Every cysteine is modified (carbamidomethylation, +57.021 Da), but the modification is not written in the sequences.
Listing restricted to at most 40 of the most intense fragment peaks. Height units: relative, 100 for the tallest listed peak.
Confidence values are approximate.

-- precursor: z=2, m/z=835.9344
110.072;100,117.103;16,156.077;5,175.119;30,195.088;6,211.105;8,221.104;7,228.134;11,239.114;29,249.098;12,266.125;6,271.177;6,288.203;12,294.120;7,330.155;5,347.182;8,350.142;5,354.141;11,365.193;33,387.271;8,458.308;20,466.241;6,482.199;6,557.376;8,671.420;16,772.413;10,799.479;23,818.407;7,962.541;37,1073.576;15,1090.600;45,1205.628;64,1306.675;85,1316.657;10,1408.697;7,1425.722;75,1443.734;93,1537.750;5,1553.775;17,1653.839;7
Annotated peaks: [(175.119, "y1 +R"), (288.203, "y2 +L"), (387.271, "y3 +V"), (458.308, "y4 +A"), (557.376, "y5 +V"), (671.420, "y6 +N"), (799.479, "y7 +Q"), (962.541, "y8 +Y"), (1090.600, "y9 +Q"), (1205.628, "y10 +D"), (1306.675, "y11 +T"), (1443.734, "y12 +H"), (228.134, "b2 +VQ"), (365.193, "b3 +H"), (466.241, "b4 +T"), (271.177, "y2-17"), (1073.576, "y9-17"), (1425.722, "y12-18"), (1553.775, "y13-18"), (211.105, "b2-17"), (347.182, "b3-18"), (221.104, "int. HT-18"), (239.114, "int. HT"), (266.125, "int. QH"), (354.141, "int. HTD"), (482.199, "int. QHTD"), (110.072, "imm H")]
ID: VQHTDQYQNVAVLR 99%
PTMs: none | Mass error: +0.4 ppm | Intensity explained: 88% | Cleavages seen: 12 of 13 | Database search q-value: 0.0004 | Stretches of unproven order: V1-Q2

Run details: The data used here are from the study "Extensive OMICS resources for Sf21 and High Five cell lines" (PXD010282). Species listed for the study: Spodoptera frugiperda and Trichoplusia ni. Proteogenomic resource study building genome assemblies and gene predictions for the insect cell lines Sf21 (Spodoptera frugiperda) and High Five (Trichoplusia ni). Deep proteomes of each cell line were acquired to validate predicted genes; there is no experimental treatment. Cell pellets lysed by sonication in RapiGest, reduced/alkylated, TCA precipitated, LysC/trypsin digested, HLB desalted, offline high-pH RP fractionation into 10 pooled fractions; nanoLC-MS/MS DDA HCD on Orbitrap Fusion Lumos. Recorded for this sample: strain: Sf21; material: cells; extract: tryptic peptides, high pH reversed-phase prefractionated; method: MaxQuant Andromeda peak list, HCD FTMS. Proteins were proteolysed with trypsin. Where isotope peaks gave a fragment's charge, it was converted to its singly charged m/z.